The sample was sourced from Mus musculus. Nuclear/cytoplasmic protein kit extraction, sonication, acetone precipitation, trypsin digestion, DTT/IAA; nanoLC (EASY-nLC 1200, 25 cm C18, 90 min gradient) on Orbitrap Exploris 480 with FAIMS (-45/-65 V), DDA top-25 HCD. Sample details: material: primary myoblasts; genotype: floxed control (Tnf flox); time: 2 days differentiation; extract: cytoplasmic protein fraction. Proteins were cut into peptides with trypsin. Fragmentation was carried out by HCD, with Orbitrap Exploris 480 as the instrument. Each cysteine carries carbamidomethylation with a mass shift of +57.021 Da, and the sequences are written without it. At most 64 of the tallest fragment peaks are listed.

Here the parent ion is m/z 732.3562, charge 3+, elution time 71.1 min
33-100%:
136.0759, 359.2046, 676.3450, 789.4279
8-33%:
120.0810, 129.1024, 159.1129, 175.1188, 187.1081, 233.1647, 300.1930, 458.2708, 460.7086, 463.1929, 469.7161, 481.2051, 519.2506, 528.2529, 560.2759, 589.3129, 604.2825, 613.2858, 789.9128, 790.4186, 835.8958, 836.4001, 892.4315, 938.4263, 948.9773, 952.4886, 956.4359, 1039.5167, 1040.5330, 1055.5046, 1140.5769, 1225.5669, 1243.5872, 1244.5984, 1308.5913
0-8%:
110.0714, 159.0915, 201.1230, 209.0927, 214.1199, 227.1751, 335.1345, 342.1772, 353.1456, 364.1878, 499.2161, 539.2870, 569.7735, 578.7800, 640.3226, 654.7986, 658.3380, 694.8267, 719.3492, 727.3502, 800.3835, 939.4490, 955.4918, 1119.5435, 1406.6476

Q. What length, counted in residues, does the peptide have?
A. 21 residues.

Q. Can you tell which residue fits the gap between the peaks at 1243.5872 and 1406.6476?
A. The residue mass of tyrosine (Y) is 163.0633, which matches the gap of 163.0604.

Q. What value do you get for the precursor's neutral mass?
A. Neutral mass: 2194.047 Da; formula: (m/z − 1.00728) × 3.

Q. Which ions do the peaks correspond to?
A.
mz,ion
175.1188,y1
359.2046,y3
458.2708,y4
589.3129,y5
676.3450,y6
789.4279,y7
952.4886,y8
1039.5167,y9
1140.5769,y10
499.2161,b5
956.4359,b10
1055.5046,b11
1243.5872,b13
1406.6476,b14
342.1772,y3-17
658.3380,y6-18
209.0927,b2-18
353.1456,b4-18
481.2051,b5-18
938.4263,b10-18
1225.5669,b13-18
201.1230,int(TV)
364.1878,int(SYL)
136.0759,Imm-Y
1244.5984,b13 13C

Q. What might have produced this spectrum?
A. EPGSQPGTTTVTSYLSMVPSR
How sure: 90%

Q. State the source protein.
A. Cd155 (Pvr, Q91WP1), residues 192 to 212.